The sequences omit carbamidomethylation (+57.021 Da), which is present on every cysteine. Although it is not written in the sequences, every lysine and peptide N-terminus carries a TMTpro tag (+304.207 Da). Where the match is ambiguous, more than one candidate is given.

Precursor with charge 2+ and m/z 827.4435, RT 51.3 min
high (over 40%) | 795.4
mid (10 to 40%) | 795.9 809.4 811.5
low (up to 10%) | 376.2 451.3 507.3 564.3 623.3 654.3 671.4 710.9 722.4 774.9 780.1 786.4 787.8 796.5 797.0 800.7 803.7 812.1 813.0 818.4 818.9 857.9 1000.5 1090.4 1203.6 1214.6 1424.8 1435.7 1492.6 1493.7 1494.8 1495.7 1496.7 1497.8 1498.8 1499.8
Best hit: AMM[Oxidation]YSGELK (85%)
Elemental formula: C60[13C]14H122N12[15N]4O21S2
Matched intensity: 12%
Taxon: Homo sapiens
Neutral mass: 1652.872 Da
Residues whose order the peaks leave open: Y4-E7
Ions assigned:
b1+	376.2
y1+	451.3
b2+	507.3
y2+	564.3
b3+	654.3
precursor-H2O++	818.4
y6+	1000.5
b7+	1090.4
b8+	1203.6

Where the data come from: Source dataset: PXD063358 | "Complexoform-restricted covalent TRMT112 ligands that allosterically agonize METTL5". Organism(s): Homo sapiens. Ramos cells treated with competitors (50 µM, 3 h) then alkyne probes (10 µM, 1 h); lysate click-conjugated to biotin-azide, streptavidin-enriched, on-bead trypsin digest, TMT labelled, fractionated; C18 nanoLC, Orbitrap MS3-based TMT quantification. Sample details: strain: Ramos; material: cells; extract: streptavidin enrichment of probe-labelled proteins (protein-directed ABPP); method: TMT multiplex, MS3, Orbitrap; multiplexed conditions: DMSO or competitors FWG-1A, FWG-1B, FWG-2A, FWG-2B (50 µM, 3 h) followed by alkyne probes FWG-3A, FWG-3B, FWG-4A, FWG-4B (10 µM, 1 h); fraction: 08. Digested with trypsin. Frag. method: CID. The fragment scans are low resolution (about ±0.5 m/z).